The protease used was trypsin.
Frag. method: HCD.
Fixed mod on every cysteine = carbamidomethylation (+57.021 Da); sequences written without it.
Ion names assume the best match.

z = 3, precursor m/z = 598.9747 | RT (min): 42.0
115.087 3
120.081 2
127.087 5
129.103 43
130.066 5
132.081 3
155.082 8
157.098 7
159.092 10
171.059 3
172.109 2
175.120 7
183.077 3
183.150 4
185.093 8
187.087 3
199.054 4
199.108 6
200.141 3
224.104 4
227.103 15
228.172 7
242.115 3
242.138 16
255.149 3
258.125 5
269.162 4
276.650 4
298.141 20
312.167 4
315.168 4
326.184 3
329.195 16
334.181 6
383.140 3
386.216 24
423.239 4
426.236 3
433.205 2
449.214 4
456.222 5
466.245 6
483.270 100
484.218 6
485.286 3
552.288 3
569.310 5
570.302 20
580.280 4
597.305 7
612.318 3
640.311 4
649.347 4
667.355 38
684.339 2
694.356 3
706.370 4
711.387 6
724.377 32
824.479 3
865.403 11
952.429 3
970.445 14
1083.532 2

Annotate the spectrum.
175.120 y1 +R, 329.195 y3 +PG, 386.216 y4 +G, 483.270 y5 +P, 242.138 y5(2+), 570.302 y6 +S, 667.355 y7 +P, 334.181 y7(2+), 724.377 y8 +G, 228.172 b2 +VK, 711.387 b6, 312.167 y3-17, 466.245 y5-17, 552.288 y6-18, 276.650 y6-18(2+), 649.347 y7-18, 706.370 y8-18, 694.356 b6-17, 127.087 internal-GP-28, 155.082 internal-GP, 157.098 internal-PS-28, 185.093 internal-PS, 199.108 internal-PE-28, 224.104 internal-GPS-18, 227.103 internal-PE, 242.115 internal-GPS, 258.125 internal-AW, 298.141 internal-PEA, 426.236 internal-KPEA, 484.218 internal-PEAW, 597.305 internal-PEAWL, 684.339 internal-PEAWLS, 159.092 W immonium

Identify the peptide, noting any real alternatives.
VKPEAWLSCGPSPGPGR [90%]

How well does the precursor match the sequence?
Error in ppm: +7.8 (calculated m/z 598.9700).

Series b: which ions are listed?
b2 and b6.